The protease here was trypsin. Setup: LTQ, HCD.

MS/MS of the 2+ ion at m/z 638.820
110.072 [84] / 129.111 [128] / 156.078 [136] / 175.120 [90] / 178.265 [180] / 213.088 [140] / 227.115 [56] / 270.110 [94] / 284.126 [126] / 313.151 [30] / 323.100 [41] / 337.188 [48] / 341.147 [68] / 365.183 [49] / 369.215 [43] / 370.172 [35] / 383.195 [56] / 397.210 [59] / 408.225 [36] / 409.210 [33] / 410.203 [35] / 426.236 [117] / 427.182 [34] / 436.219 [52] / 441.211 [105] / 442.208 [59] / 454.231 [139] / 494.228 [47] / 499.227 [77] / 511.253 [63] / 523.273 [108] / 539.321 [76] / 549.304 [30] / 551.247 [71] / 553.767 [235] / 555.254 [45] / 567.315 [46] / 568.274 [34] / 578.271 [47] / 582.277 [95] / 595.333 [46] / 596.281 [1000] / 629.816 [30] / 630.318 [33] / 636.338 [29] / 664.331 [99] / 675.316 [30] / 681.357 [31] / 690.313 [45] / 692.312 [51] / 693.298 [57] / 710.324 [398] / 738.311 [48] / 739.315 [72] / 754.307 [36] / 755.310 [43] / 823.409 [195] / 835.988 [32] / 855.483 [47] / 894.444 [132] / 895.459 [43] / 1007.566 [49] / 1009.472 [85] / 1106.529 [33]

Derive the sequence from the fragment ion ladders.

Neutral precursor mass: 1275.625 Da, from m/z 638.820 at charge 2+.

y ladder as read from the C-terminus, with water plus a proton (19.018) as the base:
y1 156.078: +137.060 = H
y2 227.115: +71.037 = A
y4 442.208: +215.093 = a gap that could be N + T, or Q + S
y5 499.227: +57.019 = G
y6 596.281: +97.054 = P
y7 710.324: +114.043 = N
y8 823.409: +113.085 = L/I
y9 894.444: +71.035 = A
y10 1009.472: +115.028 = D
y11 1106.529: +97.057 = P
Final y -> MH+: 170.10 = a gap that could be A + V, or G + L/I

b ions, from the N-terminus, starting at a proton (1.007):
b(n) 383.195: +382.188 = a gap, not read here
b(n) 454.231: +71.036 = A
b(n) 567.315: +113.084 = L/I
b(n) 681.357: +114.042 = N

Sequence with mass gaps: {170.10}PDALNPG{215.093}AH. Each L may be isoleucine.

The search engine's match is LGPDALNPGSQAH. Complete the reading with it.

170.10: LG, 170.106 by calculation
215.093: SQ, 215.091 by calculation
The whole peptide comes to 1275.621 Da, against 1275.625 measured.

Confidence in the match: confident
Explained peaks:
110.072 immonium H
156.078 y1
213.088 PD internal
227.115 y2
270.110 GPD internal
284.126 PDA internal
341.147 GPDA internal
365.183 b4-H2O
370.172 PGSQ internal
383.195 b4
397.210 PDAL internal
426.236 a5
436.219 b5-H2O
441.211 PGSQA internal
442.208 y4
454.231 b5
499.227 y5
511.253 PDALN internal
539.321 a6
549.304 b6-H2O
553.767 y11++
567.315 b6
578.271 y6-H2O
582.277 y12++
596.281 y6
629.816 p-H2O++
630.318 p-H2O++ 13C
664.331 b7-NH3
681.357 b7
692.312 y7-H2O
693.298 y7-NH3
710.324 y7
823.409 y8
894.444 y9
1009.472 y10
1106.529 y11